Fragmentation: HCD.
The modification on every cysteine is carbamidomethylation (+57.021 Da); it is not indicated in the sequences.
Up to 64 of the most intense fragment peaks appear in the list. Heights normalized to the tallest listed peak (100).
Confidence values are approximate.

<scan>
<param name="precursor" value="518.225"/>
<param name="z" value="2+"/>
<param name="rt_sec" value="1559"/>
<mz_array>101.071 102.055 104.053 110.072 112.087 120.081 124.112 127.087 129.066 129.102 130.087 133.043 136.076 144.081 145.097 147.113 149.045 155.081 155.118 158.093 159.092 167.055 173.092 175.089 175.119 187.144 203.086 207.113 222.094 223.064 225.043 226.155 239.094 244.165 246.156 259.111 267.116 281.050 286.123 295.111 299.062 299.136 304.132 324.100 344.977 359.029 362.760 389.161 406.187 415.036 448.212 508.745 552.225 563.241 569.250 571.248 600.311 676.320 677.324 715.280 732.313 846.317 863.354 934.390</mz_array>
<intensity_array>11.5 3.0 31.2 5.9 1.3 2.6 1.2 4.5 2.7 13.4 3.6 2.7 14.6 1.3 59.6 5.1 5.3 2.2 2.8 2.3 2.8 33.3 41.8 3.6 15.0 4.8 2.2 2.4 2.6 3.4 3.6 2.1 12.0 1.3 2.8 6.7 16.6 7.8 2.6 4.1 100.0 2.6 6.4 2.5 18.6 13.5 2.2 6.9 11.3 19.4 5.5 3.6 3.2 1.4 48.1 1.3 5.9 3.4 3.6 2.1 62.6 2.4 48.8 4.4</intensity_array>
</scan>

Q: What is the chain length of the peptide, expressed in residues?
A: A total of 8 residues.

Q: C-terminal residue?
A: Arginine, written R.

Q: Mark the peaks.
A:
175.12 → y1 +R
246.16 → y2 +A
406.19 → y3 +C
569.25 → y4 +Y
732.31 → y5 +Y
863.35 → y6 +M
934.39 → y7 +A
173.09 → b2 +TA
304.13 → b3 +M
158.09 → y1-NH3
389.16 → y3-NH3
552.23 → y4-NH3
715.28 → y5-NH3
155.08 → b2-H2O
286.12 → b3-H2O
145.10 → a2
175.09 → int AM-CO
203.09 → int AM
267.12 → int MY-CO
295.11 → int MY
324.10 → int YC
104.05 → imm M
112.09 → imm R-NH3
133.04 → imm C(cam)
136.08 → imm Y

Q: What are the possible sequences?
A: TAMYYCAR
Match confidence: 0.99